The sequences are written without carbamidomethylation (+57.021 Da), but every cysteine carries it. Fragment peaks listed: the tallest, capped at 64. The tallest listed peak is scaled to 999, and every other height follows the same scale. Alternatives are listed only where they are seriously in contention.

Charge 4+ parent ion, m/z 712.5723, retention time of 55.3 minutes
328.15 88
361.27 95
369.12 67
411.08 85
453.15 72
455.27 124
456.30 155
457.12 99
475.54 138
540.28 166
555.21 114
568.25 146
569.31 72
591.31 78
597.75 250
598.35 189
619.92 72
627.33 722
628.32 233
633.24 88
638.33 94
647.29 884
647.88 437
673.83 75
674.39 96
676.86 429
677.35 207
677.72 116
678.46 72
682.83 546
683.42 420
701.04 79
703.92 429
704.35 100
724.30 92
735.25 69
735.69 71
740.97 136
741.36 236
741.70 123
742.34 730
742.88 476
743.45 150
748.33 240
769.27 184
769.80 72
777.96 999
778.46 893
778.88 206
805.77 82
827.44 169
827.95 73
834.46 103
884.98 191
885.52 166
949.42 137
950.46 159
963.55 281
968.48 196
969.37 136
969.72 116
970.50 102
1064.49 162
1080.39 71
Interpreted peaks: 328.15 -> b3 | 369.12 -> y3 | 540.28 -> b10^2 | 597.75 -> b11^2 | 619.92 -> y11^2 | 627.33 -> b6 | 628.32 -> b6 13C | 647.29 -> b12^2 | 673.83 -> b13-H2O^2 | 682.83 -> b13^2 | 724.30 -> b7 | 742.34 -> y13^2 | 748.33 -> b14^2 | 777.96 -> y14^2 | 805.77 -> b15^2 | 827.44 -> y15^2 | 834.46 -> y8-NH3 | 884.98 -> y16^2 | 949.42 -> y17^2 | 950.46 -> b9 | 963.55 -> y9-NH3
Top hit: NGRPSDPPEEDVAMNEEEGAEPKPPR
Estimated probability: 0.99
Modifications: none | Chemical formula: C117H183N35O46S | Monoisotopic mass: 2846.2777 Da | Precursor mass error: -6.2 ppm | Source protein: PPM-type phosphatase domain-containing protein (AB1Y20_010151, A0AB34K2U0) | Residues: 262-287 | Species: Prymnesium parvum

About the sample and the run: Sample origin: Prymnesium parvum. Proteolysis: trypsin. Mass spectrometer Orbitrap Fusion, fragmentation CID. Fragments were measured at unit resolution, so match them within 0.5 m/z.